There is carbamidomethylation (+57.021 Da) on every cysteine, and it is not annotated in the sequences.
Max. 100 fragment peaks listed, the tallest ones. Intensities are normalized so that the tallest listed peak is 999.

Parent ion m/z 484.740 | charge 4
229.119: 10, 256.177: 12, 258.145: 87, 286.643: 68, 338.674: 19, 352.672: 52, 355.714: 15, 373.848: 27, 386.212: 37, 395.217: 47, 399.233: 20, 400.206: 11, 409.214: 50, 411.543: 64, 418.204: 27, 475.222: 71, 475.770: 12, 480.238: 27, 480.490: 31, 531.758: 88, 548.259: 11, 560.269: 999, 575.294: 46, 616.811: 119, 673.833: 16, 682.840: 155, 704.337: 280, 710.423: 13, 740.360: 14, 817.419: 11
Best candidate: VRFGDELGGRYGGPGGGER
ID confidence: probable
Competing matches: none in contention
Mods: none
Chemical formula: C82H126N28O27
Monoisotopic mass: 1934.9347 Da
Cleavages seen: 8 of 18
Fragment ions:
418.204	y4
475.222	y5 +G
286.643	y6++ +P
531.758	y11++
560.269	y12++ +G
373.848	y12+++
616.811	y13++ +L
411.543	y13+++
256.177	b2 +VR
575.294	b5 +FGD
704.337	b6 +E
352.672	b6++
817.419	b7 +L
409.214	b7++
682.840	b13++
400.206	b7-H2O++
673.833	b13-H2O++
480.238	precursor-H2O++++
480.490	precursor-NH3++++

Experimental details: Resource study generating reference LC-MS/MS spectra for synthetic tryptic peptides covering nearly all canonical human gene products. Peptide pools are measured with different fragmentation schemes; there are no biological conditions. Sample conditions: run type: standard. These are HCD spectra. The peptides are synthetic standards.